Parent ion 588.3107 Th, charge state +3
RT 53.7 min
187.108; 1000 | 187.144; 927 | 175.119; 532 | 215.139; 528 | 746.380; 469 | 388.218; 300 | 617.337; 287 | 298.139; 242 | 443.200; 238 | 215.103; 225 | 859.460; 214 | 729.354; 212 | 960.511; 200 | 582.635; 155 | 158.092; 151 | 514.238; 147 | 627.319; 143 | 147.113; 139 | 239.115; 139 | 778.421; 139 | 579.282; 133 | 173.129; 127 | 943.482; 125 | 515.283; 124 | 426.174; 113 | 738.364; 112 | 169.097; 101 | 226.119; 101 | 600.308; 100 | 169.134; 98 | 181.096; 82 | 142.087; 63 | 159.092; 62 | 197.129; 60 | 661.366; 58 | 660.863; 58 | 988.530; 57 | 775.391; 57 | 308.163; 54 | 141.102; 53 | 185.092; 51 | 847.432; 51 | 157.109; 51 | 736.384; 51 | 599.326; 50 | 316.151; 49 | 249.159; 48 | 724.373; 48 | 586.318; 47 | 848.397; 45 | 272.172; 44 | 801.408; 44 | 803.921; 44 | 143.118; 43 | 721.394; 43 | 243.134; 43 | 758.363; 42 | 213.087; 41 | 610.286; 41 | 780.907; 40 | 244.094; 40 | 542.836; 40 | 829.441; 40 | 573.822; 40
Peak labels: 175.119 (y1 +R), 721.394 (y6), 778.421 (y7 +G), 660.863 (y12 2+), 775.391 (y14 2+ +ND), 443.200 (b4), 514.238 (b5 +A), 627.319 (b6 +I), 758.363 (b7 +M), 738.364 (b14 2+), 157.109 (y1-H2O), 158.092 (y1-NH3), 988.530 (y9-NH3), 426.174 (b4-NH3), 729.354 (b14-H2O 2+), 599.326 (a6), 582.635 (precursor-NH3 3+), 661.366 (y12 2+ isotope)
Candidate sequences:
* RGNDAIMARGTFANIR (99%)
Error: +2.6 ppm
Share of listed intensity explained: 26%
Backbone bonds with an ion: 9 of 15
Protein: Cytoplasmic aconitate hydratase (ACO1, A0A9L0STE1)
Measured neutral mass: 1761.910 Da

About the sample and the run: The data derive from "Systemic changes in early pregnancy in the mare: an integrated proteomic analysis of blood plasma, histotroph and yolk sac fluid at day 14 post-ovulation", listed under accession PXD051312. Source organism: Equus caballus. The study examines systemic proteome changes in early equine pregnancy by comparing blood plasma from pregnant and non-pregnant Thoroughbred mares at day 14 after ovulation. Plasma results were aligned with proteomes of uterine fluid (histotroph) and conceptus yolk sac fluid from 14-day pregnant mares. Plasma lysed in Na2CO3 with inhibitors, sonicated, urea/thiourea denatured, reduced (DTT), alkylated (iodoacetamide), Lys-C/trypsin digested, lipids precipitated with formic acid, desalted; processed in batches of 12; LC-MS/MS on Orbitrap (Exactive Plus / Exploris 480). Digestion protease: trypsin. The fragmentation method was HCD.